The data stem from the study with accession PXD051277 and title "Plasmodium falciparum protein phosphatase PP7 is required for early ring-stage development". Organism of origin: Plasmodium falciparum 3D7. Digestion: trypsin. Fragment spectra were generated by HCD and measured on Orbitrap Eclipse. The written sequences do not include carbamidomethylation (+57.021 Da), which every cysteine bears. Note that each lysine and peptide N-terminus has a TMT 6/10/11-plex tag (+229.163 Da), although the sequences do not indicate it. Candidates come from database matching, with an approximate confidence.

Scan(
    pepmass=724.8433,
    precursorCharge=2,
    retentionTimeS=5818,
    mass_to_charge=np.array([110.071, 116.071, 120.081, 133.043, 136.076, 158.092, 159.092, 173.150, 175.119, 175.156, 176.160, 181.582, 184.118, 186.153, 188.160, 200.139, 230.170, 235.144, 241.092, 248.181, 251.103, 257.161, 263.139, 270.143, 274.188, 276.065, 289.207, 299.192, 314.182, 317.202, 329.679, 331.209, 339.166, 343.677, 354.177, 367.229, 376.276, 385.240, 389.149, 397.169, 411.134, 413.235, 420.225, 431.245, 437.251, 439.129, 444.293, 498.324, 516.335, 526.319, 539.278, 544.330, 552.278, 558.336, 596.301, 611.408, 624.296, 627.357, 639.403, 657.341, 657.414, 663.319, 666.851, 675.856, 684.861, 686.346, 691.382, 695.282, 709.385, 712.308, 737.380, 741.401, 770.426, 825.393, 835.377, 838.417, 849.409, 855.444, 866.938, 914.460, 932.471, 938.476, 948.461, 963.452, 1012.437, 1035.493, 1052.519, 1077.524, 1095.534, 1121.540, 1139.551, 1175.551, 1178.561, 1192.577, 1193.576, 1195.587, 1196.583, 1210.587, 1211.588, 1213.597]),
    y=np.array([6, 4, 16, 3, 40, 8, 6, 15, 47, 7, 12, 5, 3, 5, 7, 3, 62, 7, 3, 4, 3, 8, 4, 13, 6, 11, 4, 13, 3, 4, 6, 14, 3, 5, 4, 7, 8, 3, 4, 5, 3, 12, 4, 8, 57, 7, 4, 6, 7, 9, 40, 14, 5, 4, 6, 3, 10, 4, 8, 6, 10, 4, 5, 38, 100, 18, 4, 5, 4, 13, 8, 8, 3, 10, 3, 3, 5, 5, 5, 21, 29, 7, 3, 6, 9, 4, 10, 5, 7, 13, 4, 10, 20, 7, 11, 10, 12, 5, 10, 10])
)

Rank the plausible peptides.
S[Phospho]NLICDYVR
ID confidence: high

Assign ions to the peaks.
y(1) 175.12, y(2) 274.19, y(3) 437.25, y(4) 552.28, y(5) 712.31, y(6) 825.39, y(7) 938.48, y(8) 1052.52, b(1) 397.17, b(3) 624.30, b(4) 737.38, b(6) 1012.44, y(1)-NH3 158.09, y(2)-NH3 257.16, y(3)-NH3 420.23, y(5)-NH3 695.28, y(8)-NH3 1035.49, b(2)-H3PO4 413.24, b(3)-H3PO4 526.32, b(4)-H3PO4 639.40, b(6)-H3PO4 914.46, b(7)-H3PO4 1077.52, a(3) 596.30, a(4) 709.39, precursor-H3PO4^2+ 675.86, int. ICD 389.15, int. CDY 439.13, immonium C(cam) 133.04, immonium Y 136.08, cleaved tag 230.17

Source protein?
Inositol-3-phosphate synthase 1 (INO1, Q8I3Y8), residues 381 to 389.

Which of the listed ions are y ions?
y1, y2, y3, y4, y5, y6, y7 and y8.